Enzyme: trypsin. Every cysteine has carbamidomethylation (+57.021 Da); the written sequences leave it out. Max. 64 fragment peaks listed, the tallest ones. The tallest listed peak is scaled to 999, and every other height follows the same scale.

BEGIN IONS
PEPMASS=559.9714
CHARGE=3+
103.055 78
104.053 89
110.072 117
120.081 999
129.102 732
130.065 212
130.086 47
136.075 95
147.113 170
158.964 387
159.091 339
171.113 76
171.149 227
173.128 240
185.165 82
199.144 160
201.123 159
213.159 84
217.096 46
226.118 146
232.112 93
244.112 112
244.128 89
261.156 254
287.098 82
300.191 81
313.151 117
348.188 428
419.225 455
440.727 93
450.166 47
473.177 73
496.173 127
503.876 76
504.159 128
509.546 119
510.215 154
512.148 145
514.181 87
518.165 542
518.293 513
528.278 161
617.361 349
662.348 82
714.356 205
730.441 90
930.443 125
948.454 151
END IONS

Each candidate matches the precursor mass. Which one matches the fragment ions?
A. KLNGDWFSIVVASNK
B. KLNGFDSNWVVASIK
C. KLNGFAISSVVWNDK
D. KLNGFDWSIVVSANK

Chosen: A (KLNGDWFSIVVASNK). The matched b and y ions number 10 for A, 1 for B, 1 for C and 7 for D.

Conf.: firm, 99%
Interpreted peaks: 147.113 -> y1+ | 261.156 -> y2+ | 348.188 -> y3+ | 419.225 -> y4+ | 518.293 -> y5+ | 617.361 -> y6+ | 730.441 -> y7+ | 528.278 -> b5+ | 714.356 -> b6+ | 948.454 -> b8+ | 129.102 -> y1-H2O+ | 130.086 -> y1-NH3+ | 244.128 -> y2-NH3+ | 930.443 -> b8-H2O+ | 171.113 -> internal VA | 171.149 -> internal VV-CO | 173.128 -> internal SI-CO | 185.165 -> internal IV-CO | 199.144 -> internal VV | 201.123 -> internal SI | 213.159 -> internal IV | 287.098 -> internal NGD | 300.191 -> internal SIV | 473.177 -> internal NGDW | 120.081 -> imm(F) | 159.091 -> imm(W)